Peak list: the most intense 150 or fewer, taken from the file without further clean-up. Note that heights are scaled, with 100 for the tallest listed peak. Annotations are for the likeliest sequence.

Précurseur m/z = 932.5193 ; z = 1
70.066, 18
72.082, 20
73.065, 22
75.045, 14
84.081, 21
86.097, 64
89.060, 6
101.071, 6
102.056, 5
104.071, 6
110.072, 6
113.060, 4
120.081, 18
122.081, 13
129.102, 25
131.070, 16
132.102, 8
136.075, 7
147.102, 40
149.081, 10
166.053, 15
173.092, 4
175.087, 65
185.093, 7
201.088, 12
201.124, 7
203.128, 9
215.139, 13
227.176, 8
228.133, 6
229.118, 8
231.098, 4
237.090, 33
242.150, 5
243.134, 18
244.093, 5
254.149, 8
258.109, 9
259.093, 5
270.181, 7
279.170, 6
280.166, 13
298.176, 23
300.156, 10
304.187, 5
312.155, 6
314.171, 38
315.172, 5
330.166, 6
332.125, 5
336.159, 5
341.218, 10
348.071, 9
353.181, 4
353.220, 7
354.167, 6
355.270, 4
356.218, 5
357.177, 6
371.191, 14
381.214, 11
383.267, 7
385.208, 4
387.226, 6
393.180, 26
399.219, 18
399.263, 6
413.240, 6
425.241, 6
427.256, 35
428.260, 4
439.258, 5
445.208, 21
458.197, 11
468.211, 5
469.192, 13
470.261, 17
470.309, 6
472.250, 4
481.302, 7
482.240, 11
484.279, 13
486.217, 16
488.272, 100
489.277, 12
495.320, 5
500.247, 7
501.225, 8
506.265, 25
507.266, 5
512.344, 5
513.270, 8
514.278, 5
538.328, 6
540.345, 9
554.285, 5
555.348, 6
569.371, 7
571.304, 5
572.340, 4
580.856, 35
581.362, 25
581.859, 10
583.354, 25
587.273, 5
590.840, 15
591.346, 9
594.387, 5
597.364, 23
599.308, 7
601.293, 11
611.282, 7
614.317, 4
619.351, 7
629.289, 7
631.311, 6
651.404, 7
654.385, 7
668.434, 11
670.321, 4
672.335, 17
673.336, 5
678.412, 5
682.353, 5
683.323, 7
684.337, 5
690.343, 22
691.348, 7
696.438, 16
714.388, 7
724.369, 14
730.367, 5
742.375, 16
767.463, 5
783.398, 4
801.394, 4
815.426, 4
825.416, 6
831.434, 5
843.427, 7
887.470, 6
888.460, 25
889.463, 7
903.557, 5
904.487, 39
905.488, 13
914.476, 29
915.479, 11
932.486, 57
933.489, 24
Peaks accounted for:
  166.053 y1
  237.090 y2
  336.159 y3
  393.180 y4
  506.265 y5
  619.351 y6
  201.088 b2
  314.171 b3
  427.256 b4
  540.345 b5
  597.364 b6
  696.438 b7
  767.463 b8
  555.348 y6-64
  678.412 b7-18
  173.092 a2
  399.263 a4
  512.344 a5
  569.371 a6
  668.434 a7
  228.133 internal GVA
  270.181 internal LGV
  341.218 internal LGVA
  356.218 internal ELL
  383.267 internal LLGV
  72.082 imm V
  86.097 imm L/I
  102.056 imm E
  315.172 b3 iso1
  428.260 b4 iso1
  507.266 y5 iso1
Possible identities:
1) AELLLGVAM[Oxidation] - 90%
Mods: oxidation on M9 | Theoretical neutral mass: 931.5049 Da | Mass error: +7.7 ppm | Explained intensity: 23% | Bonds covered: 7 of 8 | Species: Homo sapiens | Measured neutral mass: 931.512 Da | Order taken from the database: A1-E2

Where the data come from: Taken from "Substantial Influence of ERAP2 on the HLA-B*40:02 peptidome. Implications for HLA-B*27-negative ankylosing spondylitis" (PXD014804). Taxon: Homo sapiens. The sample: strain: HMy2.C1R transfected with HLA-B*40:02; material: B lymphoblastoid cells; extract: HLA class I-bound peptides (W6/32 immunoaffinity, acid elution). The workflow contained no protease digestion step. The mass spectrometer used was Q Exactive, with HCD as the fragmentation method.